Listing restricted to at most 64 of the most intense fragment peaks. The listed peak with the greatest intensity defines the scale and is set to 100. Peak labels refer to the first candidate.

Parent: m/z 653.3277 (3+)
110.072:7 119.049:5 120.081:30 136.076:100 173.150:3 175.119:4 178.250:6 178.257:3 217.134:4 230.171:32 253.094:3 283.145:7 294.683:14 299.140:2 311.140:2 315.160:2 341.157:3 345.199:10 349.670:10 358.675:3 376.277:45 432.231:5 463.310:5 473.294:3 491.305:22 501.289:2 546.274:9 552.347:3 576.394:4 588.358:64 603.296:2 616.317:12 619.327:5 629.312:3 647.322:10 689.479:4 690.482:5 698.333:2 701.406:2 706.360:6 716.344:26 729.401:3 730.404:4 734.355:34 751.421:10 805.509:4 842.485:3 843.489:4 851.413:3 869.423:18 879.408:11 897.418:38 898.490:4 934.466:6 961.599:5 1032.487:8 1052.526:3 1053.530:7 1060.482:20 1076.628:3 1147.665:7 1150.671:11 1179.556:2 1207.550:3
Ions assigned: 376.277 -> y1+ +K(+229.16), 491.305 -> y2+ +D, 588.358 -> y3+ +P, 294.683 -> y3++, 751.421 -> y4+ +Y, 898.490 -> y5+ +F, 345.199 -> b1+ +(+229.16)-D, 432.231 -> b2+ +S, 546.274 -> b3+ +N, 647.322 -> b4+ +T, 734.355 -> b5+ +S, 897.418 -> b6+ +Y, 1060.482 -> b7+ +Y, 1207.550 -> b8+ +F, 473.294 -> y2-H2O+, 698.333 -> y9-NH3++, 629.312 -> b4-H2O+, 716.344 -> b5-H2O+, 879.408 -> b6-H2O+, 619.327 -> a4+, 706.360 -> a5+, 869.423 -> a6+, 1032.487 -> a7+, 1179.556 -> a8+, 283.145 -> internal YF-CO, 311.140 -> internal YF, 120.081 -> imm. F, 136.076 -> imm. Y, 230.171 -> intact tag
Top candidate: (+229.16)-DSNTSYYFYPDK(+229.16)
Reliability: secure, 99%
Could also be: -
Calculated mass: 1956.9511 Da
Precursor error: +5.2 ppm
Share of listed intensity explained: 78%
Bond coverage: 11 of 11
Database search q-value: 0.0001
From protein: Uncharacterized protein (Dhaf_3009, B8FYV9)
Protein's organism: Desulfitobacterium hafniense
Order not shown by the fragments: none

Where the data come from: Species: Desulfitobacterium hafniense DCB-2. The sample: strain: DCB-2; material: cells; extract: OFF-Gel peptide fraction; fraction: 01. The sample was digested using trypsin. Measured on Orbitrap Fusion Lumos (HCD).